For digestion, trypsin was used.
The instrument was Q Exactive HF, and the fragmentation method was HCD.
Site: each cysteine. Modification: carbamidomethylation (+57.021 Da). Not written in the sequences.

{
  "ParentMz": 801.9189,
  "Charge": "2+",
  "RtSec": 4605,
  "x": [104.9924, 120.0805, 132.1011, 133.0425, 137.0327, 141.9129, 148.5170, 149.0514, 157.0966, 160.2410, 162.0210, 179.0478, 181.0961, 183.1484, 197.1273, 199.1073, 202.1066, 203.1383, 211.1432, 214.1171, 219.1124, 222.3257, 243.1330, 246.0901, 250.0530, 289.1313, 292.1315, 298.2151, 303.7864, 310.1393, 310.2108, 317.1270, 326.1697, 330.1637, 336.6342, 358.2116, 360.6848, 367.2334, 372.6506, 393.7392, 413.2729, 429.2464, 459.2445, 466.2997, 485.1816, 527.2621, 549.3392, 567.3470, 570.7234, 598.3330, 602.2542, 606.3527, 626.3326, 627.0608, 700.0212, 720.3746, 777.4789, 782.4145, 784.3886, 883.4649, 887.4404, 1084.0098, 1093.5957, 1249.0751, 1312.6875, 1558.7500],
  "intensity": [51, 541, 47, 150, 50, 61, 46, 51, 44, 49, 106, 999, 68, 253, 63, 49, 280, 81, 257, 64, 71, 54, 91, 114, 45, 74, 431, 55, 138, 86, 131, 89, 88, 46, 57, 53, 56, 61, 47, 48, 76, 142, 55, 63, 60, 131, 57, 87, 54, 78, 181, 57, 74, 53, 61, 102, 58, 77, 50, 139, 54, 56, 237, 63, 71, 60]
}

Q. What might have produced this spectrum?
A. GMGAPIVGVTPIFAIC - 0.99

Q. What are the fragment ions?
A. {"y1": 179.0478, "immonium F": 120.0805, "y2": 292.1315, "b12": 1093.5957, "immonium C(cam)": 133.0425, "PIFA internal": 429.2464, "b10": 883.4649, "b6": 527.2621, "PIV internal": 310.2108, "b3": 246.0901, "y6": 720.3746, "b4": 317.1270, "PIVGVT internal": 567.3470, "a7": 598.3330, "b9": 782.4145, "a4": 289.1313, "b7": 626.3326, "PIVGV internal": 466.2997, "PIVG internal": 367.2334, "PIF internal": 358.2116}

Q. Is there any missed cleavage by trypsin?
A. None.